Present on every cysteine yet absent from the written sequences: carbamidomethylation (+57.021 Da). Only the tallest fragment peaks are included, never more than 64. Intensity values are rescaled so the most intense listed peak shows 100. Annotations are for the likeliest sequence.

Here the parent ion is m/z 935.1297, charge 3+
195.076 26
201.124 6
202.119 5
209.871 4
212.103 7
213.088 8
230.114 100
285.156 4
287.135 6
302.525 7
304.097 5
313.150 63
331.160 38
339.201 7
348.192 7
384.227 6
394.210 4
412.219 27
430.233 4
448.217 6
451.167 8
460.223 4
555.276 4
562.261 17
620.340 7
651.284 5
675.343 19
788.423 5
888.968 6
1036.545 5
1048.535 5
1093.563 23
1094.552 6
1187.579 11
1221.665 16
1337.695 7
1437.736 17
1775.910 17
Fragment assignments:
- 448.217: y4
- 562.261: y5 +N
- 675.343: y6 +I
- 788.423: y7 +I
- 1036.545: y9 +TF
- 1093.563: y10 +G
- 1221.665: y11 +K
- 1437.736: y13 +TD
- 888.968: y16^2+ +PLQ[Deamidated]
- 1048.535: y19^2+ +GDF
- 1187.579: y21^2+ +FM
- 230.114: b2 +TQ
- 331.160: b3 +T
- 430.233: b4 +V
- 287.135: y2-NH3
- 212.103: b2-H2O
- 213.088: b2-NH3
- 313.150: b3-H2O
- 412.219: b4-H2O
- 202.119: a2
- 201.124: TV internal
- 285.156: ING internal
- 304.097: MGD internal
- 348.192: TVF internal
- 451.167: FMGD internal
Proposed peptide: TQTVFMGDFPLQ[Deamidated]TDKGTFIINGSER [probable, 85%] / TQTVFMGDFPLQTDKGTFIINGSER at M+1 [outside chance, 10%]
Either deamidation, or the instrument picked a heavier isotope.
Modifications: deamidation on Q12
Elemental formula: C124H191N31O41S
Theoretical neutral mass: 2802.3534 Da
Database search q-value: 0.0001
Observed mass: 2802.367 Da
Stretches of unproven order: T1-Q2, F5-M6, G7-F9, P10-Q12, T13-D14, T17-F18, G22-R25

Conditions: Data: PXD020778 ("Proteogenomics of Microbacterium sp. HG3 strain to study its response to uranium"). Biological source: Microbacterium sp. Protein digestion was performed with trypsin. The instrument in this experiment was Q Exactive HF.